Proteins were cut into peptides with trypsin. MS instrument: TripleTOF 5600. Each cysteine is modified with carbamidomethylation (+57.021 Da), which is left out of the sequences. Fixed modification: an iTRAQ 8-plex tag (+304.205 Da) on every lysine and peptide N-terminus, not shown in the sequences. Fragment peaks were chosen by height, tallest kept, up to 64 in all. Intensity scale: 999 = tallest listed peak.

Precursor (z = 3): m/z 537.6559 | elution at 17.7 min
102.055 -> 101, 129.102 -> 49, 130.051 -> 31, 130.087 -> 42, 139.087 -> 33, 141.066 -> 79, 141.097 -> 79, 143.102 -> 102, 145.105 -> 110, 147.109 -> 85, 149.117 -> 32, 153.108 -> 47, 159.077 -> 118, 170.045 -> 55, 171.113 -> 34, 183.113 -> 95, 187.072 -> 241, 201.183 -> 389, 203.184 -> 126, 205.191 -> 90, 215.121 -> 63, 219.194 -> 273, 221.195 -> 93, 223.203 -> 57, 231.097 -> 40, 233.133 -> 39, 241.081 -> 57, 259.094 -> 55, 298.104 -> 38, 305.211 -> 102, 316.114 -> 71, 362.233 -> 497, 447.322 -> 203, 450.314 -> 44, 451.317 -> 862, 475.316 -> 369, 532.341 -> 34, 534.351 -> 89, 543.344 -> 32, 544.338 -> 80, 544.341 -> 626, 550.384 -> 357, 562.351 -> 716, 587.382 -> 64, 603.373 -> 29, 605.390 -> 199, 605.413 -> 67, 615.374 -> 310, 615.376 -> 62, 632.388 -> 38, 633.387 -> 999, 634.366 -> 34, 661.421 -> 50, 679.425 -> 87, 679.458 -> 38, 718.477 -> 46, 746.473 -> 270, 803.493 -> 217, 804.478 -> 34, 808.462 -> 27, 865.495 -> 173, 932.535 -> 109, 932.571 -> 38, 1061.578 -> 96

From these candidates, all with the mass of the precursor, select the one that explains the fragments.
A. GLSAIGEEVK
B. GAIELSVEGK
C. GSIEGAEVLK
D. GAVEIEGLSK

A
How many b and y ions match? 13 for A, 2 for B, 3 for C and 3 for D.

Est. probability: 99%
Identified fragments: y1 at 451.32 | y2 at 550.38 | y3 at 679.43 | y4 at 808.46 | y5 at 865.50 | b1 at 362.23 | b2 at 475.32 | b3 at 562.35 | b4 at 633.39 | b5 at 746.47 | b6 at 803.49 | b7 at 932.54 | b8 at 1061.58 | y3-H2O at 661.42 | b3-H2O at 544.34 | b4-H2O at 615.38 | a2 at 447.32 | a3 at 534.35 | a4 at 605.39 | a5 at 718.48 | int SA-H2O at 141.07 | int SA at 159.08 | int IG at 171.11 | int GE at 187.07 | int EE-CO at 231.10 | int EE-H2O at 241.08 | int EE at 259.09 | int GEE-H2O at 298.10 | int GEE at 316.11 | immonium E at 102.06 | cleaved tag at 305.21